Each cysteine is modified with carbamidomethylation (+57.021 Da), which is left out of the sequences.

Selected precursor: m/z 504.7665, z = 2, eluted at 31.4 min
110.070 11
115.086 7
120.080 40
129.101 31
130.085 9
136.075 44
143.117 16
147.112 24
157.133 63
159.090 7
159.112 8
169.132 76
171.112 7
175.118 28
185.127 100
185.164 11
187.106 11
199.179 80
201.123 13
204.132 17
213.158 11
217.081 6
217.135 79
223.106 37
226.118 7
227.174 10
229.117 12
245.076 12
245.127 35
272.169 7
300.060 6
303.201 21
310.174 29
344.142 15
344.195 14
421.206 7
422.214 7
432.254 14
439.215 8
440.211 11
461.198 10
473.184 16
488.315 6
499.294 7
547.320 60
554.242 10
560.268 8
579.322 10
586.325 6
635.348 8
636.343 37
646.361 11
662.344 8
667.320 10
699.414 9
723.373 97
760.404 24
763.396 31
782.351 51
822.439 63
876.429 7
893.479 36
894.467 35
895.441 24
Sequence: LIDLDEYK (confident)
Modified residues: none
Chemical formula: C46H73N9O16
Precursor mass error: +0.9 ppm
Explained intensity: 22%
Cleavages seen: 7 of 7
Measured neutral mass: 1007.518 Da
Residues the ladder does not order: none
Peak labels: y(1) +K (147.112), y(2) +Y (310.174), y(3) +E (439.215), y(4) +D (554.242), y(5) +L (667.320), y(6) +D (782.351), y(7) +I (895.441), b(2) +LI (227.174), y(1)-H2O (129.101), y(1)-NH3 (130.085), y(3)-H2O (421.206), a(2) (199.179), immonium Y (136.075)
Another precursor seems to contribute: IAVSGFGSIR/2 at m/z 503.79, with y(1) (175.118), b(2) (185.127), y(4) (432.254), y(5) (579.322), y(6) (636.343), y(7) (723.373), y(8) (822.439), y(9) (893.479)

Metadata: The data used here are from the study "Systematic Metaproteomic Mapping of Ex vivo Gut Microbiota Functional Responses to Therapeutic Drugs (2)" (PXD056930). Conditions of this sample: organism: human gut metagenome; material: feces (ex vivo cultured gut microbiota). Proteolysis: trypsin. Mass spectrometer Orbitrap Exploris 480, fragmentation HCD.